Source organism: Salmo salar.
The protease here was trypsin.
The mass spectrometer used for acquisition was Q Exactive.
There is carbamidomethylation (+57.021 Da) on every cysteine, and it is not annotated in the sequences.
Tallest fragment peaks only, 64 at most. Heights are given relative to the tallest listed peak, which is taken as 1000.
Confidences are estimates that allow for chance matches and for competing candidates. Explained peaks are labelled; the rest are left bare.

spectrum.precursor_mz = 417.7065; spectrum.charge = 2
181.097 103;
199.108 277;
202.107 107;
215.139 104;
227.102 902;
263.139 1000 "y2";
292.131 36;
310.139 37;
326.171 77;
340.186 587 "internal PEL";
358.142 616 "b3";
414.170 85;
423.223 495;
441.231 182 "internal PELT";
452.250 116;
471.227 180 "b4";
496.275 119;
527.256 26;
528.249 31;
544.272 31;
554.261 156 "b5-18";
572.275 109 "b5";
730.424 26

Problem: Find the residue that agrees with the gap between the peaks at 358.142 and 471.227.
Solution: The match is leucine or isoleucine (L/I): gap 113.085, residue mass 113.084.

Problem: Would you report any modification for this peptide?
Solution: None.

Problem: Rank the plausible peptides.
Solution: MPELTPF [fairly confident, 85%]

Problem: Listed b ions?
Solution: b3, b4 and b5.

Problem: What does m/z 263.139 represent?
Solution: m/z 263.139, ion y2, the last 2 residues (PF), charge 1+.

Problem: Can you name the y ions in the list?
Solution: y2.

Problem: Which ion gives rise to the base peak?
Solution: That's y2 at m/z 263.139, in other words the last 2 residues (PF), charge 1+.